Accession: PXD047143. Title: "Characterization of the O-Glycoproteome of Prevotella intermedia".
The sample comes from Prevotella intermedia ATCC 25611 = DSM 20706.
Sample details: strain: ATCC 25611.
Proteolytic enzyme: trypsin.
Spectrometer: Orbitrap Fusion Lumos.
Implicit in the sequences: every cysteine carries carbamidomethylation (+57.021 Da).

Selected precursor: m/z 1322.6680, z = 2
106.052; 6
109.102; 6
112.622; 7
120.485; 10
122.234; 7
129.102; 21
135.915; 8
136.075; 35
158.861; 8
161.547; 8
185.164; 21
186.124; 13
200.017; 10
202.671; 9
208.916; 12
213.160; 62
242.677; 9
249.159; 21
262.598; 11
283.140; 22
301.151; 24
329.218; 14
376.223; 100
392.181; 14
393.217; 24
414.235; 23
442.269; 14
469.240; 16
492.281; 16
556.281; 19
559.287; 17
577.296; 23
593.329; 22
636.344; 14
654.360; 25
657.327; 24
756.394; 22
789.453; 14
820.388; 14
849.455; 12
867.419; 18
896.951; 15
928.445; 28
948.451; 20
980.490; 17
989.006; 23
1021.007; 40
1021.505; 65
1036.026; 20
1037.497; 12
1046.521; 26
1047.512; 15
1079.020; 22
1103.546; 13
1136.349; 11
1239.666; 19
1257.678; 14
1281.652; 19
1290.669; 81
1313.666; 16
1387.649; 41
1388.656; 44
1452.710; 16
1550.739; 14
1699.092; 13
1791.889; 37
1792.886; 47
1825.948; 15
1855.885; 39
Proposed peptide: IVYLDGKPNKEPENVQYTYM[Oxidation]VK
P(correct): 0.99
PTMs: oxidation on M20
Molecular formula: C120H186N28O37S
Theoretical neutral mass: 2643.3254 Da
Bond coverage: 11 of 21
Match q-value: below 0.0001
Protein: Signal peptidase I (D2S45_12490, A0A3R8I5K5)
Precursor neutral mass: 2643.321 Da
Peak assignments: {"129.102": "y1-H2O", "136.075": "immonium Y", "185.164": "a2", "213.160": "b2", "301.151": "internal DGK", "329.218": "y3-CH4SO", "376.223": "b3", "392.181": "internal YLD", "393.217": "y3", "414.235": "internal LDGK", "469.240": "internal PNKE", "492.281": "y4-CH4SO", "556.281": "y4", "593.329": "y5-CH4SO", "657.327": "y5", "756.394": "y6-CH4SO", "789.453": "b7", "820.388": "y6", "928.445": "y15^2", "948.451": "y7", "989.006": "y17-CH4SO^2", "1021.007": "y17^2", "1021.505": "y17^2 isotope", "1036.026": "b18-H2O^2", "1047.512": "y8", "1239.666": "b11-H2O", "1257.678": "b11", "1290.669": "parent-CH4SO^2", "1313.666": "parent-H2O^2", "1387.649": "y11", "1388.656": "y11 isotope", "1791.889": "y15-CH4SO", "1792.886": "y15-CH4SO isotope", "1855.885": "y15"}